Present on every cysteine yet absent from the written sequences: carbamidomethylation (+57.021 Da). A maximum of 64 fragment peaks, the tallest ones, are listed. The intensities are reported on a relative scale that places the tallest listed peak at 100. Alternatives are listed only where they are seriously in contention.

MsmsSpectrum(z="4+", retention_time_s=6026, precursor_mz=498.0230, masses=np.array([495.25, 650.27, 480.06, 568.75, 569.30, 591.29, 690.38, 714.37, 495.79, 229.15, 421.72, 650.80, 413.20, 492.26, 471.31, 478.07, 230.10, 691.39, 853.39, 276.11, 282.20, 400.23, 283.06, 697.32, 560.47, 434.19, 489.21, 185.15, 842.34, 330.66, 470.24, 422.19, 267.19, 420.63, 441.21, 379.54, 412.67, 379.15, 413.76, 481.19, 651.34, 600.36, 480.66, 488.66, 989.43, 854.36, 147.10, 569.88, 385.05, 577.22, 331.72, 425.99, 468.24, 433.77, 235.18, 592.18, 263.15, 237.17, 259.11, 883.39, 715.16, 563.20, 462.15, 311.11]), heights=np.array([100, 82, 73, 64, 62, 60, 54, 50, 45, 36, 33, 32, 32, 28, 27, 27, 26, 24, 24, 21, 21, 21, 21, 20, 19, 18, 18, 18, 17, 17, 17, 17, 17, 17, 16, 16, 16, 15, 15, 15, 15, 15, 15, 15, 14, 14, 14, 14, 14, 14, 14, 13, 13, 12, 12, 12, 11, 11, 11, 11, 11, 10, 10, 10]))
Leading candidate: LQHVLVYFFQNEAPKR (99%)
Modifications: none | Elemental formula: C94H141N25O23 | Monoisotopic mass: 1988.0632 Da | Precursor mass error: -0.2 ppm | Intensity explained: 42% | From protein: Ubiquitin carboxyl-terminal hydrolase 28 (Usp28, Q5I043) | Species: Mus musculus | Neutral mass: 1988.063 Da | Order taken from the database: L1-H3, V4-L5, P14-R16
Interpreted peaks: [(400.23, "y3+"), (471.31, "y4+"), (600.36, "y5+"), (714.37, "y6+"), (842.34, "y7+"), (421.72, "y7++"), (989.43, "y8+"), (495.25, "y8++"), (568.75, "y9++"), (650.27, "y10++"), (379.15, "b3+"), (591.29, "b5+"), (690.38, "b6+"), (853.39, "b7+"), (697.32, "y6-NH3+"), (592.18, "b5+ isotope"), (691.39, "b6+ isotope"), (854.36, "b7+ isotope")]

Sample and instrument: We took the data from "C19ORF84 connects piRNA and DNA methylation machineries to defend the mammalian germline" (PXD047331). Sampled organism(s): Mus musculus. The peptides result from digestion with trypsin. Instrument used: Orbitrap Fusion Lumos. Fragmentation used: HCD. The fragment scans are low resolution (about ±0.5 m/z).